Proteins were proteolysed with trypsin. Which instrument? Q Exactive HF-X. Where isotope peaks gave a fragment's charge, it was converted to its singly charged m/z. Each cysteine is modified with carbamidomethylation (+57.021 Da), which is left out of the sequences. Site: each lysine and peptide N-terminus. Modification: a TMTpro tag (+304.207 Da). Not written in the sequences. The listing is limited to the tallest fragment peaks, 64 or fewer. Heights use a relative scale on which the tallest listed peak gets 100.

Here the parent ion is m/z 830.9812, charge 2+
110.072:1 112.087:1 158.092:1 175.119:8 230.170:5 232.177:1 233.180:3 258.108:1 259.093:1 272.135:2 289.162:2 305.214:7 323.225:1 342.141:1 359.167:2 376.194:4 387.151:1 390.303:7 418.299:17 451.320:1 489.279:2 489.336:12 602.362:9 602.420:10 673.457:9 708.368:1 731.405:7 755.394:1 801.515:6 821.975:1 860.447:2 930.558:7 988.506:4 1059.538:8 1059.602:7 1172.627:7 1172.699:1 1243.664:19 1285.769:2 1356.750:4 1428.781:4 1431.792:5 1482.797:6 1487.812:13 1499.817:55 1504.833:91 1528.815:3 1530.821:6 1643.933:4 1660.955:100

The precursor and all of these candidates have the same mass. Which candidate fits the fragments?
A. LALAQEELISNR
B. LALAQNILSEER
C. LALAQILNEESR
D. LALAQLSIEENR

A; LALAQEELISNR.

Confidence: very high, 99%
Ion assignments:
imm(R-NH3) 112.09
y_1-NH3 158.09
y_1 175.12
y_2-NH3 272.14
y_2 289.16
cleaved tag 305.21
y_3-NH3 359.17
y_3 376.19
int QEE 387.15
a_1 390.30
b_1 418.30
y_4 489.28
b_2 489.34
y_5 602.36
b_3 602.42
b_4 673.46
y_6 731.41
b_5 801.52
precursor-H2O++ 821.98
y_7 860.45
b_6 930.56
y_8 988.51
y_9 1059.54
b_7 1059.60
y_10 1172.63
y_11 1243.66
b_9 1285.77
precursor 1660.96